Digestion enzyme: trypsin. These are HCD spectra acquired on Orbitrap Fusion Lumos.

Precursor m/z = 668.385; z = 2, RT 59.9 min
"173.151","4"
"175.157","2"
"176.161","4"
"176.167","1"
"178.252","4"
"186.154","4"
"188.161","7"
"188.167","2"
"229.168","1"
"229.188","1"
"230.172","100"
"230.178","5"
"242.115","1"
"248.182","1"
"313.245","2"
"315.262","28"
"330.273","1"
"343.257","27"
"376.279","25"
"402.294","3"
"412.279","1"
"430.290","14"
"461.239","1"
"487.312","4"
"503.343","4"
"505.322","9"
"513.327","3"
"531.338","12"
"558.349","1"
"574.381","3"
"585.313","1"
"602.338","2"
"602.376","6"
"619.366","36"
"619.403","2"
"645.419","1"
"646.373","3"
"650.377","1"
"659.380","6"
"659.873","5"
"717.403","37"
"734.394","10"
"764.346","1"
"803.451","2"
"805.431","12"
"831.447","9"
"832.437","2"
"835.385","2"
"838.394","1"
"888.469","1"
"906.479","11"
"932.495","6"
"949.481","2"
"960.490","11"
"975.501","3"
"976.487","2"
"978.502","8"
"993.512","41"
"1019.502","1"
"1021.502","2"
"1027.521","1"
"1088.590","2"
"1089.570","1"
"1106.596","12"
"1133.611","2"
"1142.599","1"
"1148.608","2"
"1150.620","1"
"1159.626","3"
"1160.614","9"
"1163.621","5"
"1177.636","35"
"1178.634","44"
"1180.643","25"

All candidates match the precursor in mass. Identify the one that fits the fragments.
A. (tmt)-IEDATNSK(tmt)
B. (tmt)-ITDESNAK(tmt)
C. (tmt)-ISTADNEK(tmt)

Answer: C ((tmt)-ISTADNEK(tmt)).

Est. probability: 99%
Ion assignments:
* 376.279 = y1
* 505.322 = y2
* 619.366 = y3
* 734.394 = y4
* 805.431 = y5
* 906.479 = y6
* 993.512 = y7
* 343.257 = b1
* 430.290 = b2
* 531.338 = b3
* 602.376 = b4
* 717.403 = b5
* 831.447 = b6
* 960.490 = b7
* 487.312 = y2-H2O
* 602.338 = y3-NH3
* 888.469 = y6-H2O
* 975.501 = y7-H2O
* 976.487 = y7-NH3
* 412.279 = b2-H2O
* 513.327 = b3-H2O
* 315.262 = a1
* 402.294 = a2
* 503.343 = a3
* 574.381 = a4
* 803.451 = a6
* 932.495 = a7
* 659.380 = prec-H2O++
* 659.873 = prec-NH3++
* 230.172 = cleaved tag